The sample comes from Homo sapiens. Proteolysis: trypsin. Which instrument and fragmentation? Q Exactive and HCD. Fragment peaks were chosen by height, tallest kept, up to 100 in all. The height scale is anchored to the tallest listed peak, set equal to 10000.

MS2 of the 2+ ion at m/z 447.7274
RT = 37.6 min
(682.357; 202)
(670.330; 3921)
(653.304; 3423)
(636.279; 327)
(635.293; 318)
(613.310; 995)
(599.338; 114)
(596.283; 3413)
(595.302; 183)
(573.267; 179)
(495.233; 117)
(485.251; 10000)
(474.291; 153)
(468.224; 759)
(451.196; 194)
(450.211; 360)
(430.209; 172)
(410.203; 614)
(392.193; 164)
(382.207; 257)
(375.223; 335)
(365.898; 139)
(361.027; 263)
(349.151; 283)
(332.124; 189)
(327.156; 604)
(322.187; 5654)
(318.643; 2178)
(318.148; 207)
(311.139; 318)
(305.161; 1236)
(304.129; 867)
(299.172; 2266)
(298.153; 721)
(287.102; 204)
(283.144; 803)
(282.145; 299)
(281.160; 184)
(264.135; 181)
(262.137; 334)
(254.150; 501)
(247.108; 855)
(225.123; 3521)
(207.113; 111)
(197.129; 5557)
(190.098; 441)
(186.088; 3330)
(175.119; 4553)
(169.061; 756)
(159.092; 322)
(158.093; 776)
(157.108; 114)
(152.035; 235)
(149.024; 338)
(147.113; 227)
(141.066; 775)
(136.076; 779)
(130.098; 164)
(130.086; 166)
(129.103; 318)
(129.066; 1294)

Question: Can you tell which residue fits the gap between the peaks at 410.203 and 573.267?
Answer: The spacing comes out at 163.064. That corresponds to tyrosine (Y), residue mass 163.063.

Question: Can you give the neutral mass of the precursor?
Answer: By the relation M = (m/z − 1.00728) × 2, M is 893.440 Da.

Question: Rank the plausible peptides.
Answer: (pyro)-QLGQYFR
Match confidence: very high, 99%

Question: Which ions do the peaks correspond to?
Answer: 136.08 imm Y, 157.11 y1-H2O, 158.09 y1-NH3, 175.12 y1, 186.09 GQ internal, 197.13 a2, 207.11 b2-H2O, 225.12 b2, 254.15 a3, 264.14 b3-H2O, 282.15 b3, 283.14 YF-CO internal, 299.17 LGQ internal, 305.16 y2-NH3, 311.14 YF internal, 322.19 y2, 327.16 y5-NH3 2+, 349.15 GQY internal, 382.21 a4, 392.19 b4-H2O, 410.20 b4, 468.22 y3-NH3, 485.25 y3, 573.27 b5, 595.30 y4-H2O, 596.28 y4-NH3, 613.31 y4, 653.30 y5-NH3, 670.33 y5

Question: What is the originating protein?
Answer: Carbonic anhydrase 14 (CA14, Q9ULX7), residues 205 to 211.

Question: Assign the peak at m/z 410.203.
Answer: That's b4 at m/z 410.203, in other words the first 4 residues (QLGQ), charge 1+.